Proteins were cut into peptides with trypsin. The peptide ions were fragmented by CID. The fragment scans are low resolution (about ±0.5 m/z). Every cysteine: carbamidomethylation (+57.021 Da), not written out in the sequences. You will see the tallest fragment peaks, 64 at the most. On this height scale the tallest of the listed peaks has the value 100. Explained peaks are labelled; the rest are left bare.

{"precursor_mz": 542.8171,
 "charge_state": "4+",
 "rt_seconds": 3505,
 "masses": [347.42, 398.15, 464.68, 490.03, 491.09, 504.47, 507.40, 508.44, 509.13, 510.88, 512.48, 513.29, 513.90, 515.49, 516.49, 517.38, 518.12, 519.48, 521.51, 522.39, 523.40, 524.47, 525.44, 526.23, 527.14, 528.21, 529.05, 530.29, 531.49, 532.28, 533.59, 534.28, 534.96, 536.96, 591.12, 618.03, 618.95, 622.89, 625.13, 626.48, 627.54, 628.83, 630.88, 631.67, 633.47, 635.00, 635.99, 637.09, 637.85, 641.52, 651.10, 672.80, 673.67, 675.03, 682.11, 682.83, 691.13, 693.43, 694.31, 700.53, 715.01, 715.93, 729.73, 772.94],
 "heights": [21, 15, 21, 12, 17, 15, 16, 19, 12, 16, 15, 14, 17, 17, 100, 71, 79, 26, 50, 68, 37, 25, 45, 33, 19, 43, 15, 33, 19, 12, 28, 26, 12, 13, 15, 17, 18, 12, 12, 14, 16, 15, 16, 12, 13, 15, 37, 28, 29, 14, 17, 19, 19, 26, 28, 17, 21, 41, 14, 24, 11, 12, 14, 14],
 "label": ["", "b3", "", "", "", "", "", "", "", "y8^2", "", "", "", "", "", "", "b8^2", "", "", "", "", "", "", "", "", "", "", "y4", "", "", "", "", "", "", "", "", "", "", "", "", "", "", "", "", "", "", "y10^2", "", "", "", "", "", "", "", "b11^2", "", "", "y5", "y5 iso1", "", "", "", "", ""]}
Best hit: RQLLNCLHIITLYNRIK [very strong]
Modified residues: only the fixed ones
Calculated monoisotopic mass: 2167.2412 Da
Precursor mass error: -0.9 ppm
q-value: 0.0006
Measured neutral mass: 2167.239 Da